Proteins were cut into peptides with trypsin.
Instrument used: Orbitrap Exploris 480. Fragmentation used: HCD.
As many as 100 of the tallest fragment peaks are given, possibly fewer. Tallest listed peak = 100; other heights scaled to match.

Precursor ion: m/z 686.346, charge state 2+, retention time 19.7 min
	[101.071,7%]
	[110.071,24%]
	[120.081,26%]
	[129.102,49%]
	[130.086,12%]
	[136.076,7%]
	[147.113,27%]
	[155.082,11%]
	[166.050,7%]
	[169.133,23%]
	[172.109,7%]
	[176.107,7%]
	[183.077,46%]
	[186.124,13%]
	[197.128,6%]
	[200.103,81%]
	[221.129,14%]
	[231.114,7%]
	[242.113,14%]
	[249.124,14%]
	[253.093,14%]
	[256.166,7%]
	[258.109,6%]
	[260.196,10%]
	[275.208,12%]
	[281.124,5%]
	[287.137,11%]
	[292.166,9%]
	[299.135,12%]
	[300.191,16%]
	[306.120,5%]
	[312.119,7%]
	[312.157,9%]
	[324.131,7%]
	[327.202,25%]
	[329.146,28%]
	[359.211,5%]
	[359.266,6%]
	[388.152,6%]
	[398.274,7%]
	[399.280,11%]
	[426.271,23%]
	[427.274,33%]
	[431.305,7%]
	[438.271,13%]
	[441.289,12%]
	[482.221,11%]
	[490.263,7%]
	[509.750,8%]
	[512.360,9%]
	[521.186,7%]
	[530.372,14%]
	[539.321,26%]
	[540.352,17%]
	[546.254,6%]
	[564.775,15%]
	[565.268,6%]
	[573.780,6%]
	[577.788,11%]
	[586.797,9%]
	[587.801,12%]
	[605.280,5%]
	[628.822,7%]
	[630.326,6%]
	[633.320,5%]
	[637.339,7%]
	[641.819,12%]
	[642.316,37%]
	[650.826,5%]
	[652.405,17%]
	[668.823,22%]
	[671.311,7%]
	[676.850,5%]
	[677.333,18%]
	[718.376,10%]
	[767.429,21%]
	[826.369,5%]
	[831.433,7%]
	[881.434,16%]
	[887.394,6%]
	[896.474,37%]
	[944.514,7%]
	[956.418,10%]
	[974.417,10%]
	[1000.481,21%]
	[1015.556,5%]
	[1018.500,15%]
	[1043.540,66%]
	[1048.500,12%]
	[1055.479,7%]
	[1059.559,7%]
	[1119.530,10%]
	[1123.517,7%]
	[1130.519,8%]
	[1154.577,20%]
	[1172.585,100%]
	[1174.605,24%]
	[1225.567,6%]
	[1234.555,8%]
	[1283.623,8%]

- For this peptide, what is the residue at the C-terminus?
  Lysine, written K.

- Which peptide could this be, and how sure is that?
  AQEFEDITYKK
Chance of being right: 99%

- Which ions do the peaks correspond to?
  101.071 = Imm-Q | 120.081 = Imm-F | 129.102 = y1-18 | 130.086 = y1-17 | 136.076 = Imm-Y | 147.113 = y1 | 172.109 = a2 | 183.077 = b2-17 | 200.103 = b2 | 258.109 = internal-QE | 275.208 = y2 | 292.166 = internal-YK | 312.119 = b3-17 | 329.146 = b3 | 438.271 = y3 | 521.186 = internal-EFED | 539.321 = y4 | 577.788 = y9-18^2+ | 586.797 = y9^2+ | 641.819 = y10-18^2+ | 642.316 = y10-17^2+ | 650.826 = y10^2+ | 652.405 = y5 | 677.333 = precursor-18^2+ | 767.429 = y6 | 896.474 = y7 | 1043.540 = y8 | 1154.577 = y9-18 | 1172.585 = y9 | 1225.567 = b10 | 1283.623 = y10-17

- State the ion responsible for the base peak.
  The ion y9 accounts for m/z 1172.585: the last 9 residues (EFEDITYKK), charge 1+.

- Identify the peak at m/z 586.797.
  The peak at m/z 586.797 is y9^2+: the last 9 residues (EFEDITYKK), charge 2+.

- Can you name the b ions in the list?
  b2, b3 and b10.

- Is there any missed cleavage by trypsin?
  Total missed: 1 (after K10).